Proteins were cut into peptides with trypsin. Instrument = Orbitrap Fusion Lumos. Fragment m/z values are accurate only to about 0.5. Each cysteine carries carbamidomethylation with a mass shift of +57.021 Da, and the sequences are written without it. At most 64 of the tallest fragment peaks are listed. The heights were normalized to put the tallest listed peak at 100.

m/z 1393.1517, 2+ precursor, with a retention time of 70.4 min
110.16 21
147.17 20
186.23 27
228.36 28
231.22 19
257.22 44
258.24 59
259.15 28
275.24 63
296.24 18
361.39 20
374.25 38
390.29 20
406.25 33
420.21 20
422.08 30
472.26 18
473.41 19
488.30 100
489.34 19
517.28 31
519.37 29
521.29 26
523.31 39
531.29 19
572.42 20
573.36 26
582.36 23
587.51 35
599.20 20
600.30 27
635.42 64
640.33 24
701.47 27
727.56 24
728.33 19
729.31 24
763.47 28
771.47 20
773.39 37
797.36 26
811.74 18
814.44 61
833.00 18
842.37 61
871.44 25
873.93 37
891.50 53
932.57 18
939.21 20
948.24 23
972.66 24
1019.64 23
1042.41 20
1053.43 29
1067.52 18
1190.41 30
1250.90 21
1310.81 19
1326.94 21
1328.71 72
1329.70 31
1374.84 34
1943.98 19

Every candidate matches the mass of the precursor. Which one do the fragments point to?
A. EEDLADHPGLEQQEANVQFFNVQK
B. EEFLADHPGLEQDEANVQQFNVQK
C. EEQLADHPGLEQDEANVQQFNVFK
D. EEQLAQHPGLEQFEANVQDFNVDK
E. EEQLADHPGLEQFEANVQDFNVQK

Which one? B, EEFLADHPGLEQDEANVQQFNVQK. Counting the matched b and y ions gives 7 for A, 17 for B, 3 for C, 5 for D and 7 for E.

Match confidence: high, 99%
Fragment matches: immonium H = 110.16 | y(1) = 147.17 | a(2) = 231.22 | y(2)-H2O = 257.22 | y(2)-NH3 = 258.24 | b(2) = 259.15 | y(2) = 275.24 | y(3) = 374.25 | b(3) = 406.25 | y(4) = 488.30 | y(4)+i = 489.34 | b(4) = 519.37 | b(5)-H2O = 572.42 | b(5)-NH3 = 573.36 | y(5) = 635.42 | y(12)-H2O²⁺ = 701.47 | y(6) = 763.47 | a(7) = 814.44 | b(7) = 842.37 | y(7) = 891.50 | b(17)²⁺ = 948.24 | y(17)²⁺ or y(8)-H2O = 972.66 | y(21)²⁺ = 1190.41 | y(23)²⁺ = 1328.71 | y(17) = 1943.98